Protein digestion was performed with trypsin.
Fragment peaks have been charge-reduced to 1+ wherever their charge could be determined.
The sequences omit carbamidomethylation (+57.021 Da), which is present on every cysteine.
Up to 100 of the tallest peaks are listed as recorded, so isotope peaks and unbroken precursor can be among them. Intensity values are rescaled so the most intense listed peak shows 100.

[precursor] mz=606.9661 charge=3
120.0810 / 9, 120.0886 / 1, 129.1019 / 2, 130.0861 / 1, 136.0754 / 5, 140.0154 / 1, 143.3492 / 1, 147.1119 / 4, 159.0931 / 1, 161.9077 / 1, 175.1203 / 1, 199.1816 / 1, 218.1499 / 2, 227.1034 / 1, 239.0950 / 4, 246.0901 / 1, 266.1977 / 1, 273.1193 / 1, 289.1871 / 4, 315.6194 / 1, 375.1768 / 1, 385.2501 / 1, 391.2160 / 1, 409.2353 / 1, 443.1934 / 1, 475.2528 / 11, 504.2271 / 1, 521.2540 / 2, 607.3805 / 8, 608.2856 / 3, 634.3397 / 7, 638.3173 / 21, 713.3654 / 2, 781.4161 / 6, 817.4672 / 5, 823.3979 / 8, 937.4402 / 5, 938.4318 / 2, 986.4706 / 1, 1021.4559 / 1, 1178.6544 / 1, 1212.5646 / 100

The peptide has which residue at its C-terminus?
Lysine [K].

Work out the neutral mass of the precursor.
The expression (m/z − 1.00728) × 3 evaluates to 1817.876 Da.

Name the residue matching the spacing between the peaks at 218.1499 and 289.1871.
The gap amounts to 71.0372; the matching residue is alanine (A) at residue mass 71.0371.

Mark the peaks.
147.1119: y1 +K | 218.1499: y2 +A | 289.1871: y3 +A | 475.2528: y5 +GE | 638.3173: y6 +Y | 823.3979: y8 +GQ | 937.4402: y9 +N | 521.2540: b4 | 634.3397: b5 +L | 781.4161: b6 +F | 129.1019: y1-H2O | 130.0861: y1-NH3 | 375.1768: y7-NH3^2 | 1021.4559: y10-NH3 | 504.2271: b4-NH3 | 273.1193: internal-TNG | 120.0810: Imm-F | 136.0754: Imm-Y

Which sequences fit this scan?
KFNMLFTNGQYGEAAK, 0.99

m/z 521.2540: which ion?
m/z 521.2540 represents b4, namely the first 4 residues (KFNM), charge 1+.

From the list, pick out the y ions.
y1, y2, y3, y5, y6, y8 and y9.

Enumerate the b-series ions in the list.
b4, b5 and b6.

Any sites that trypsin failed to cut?
Cleavage did not occur after K1; the total is 1.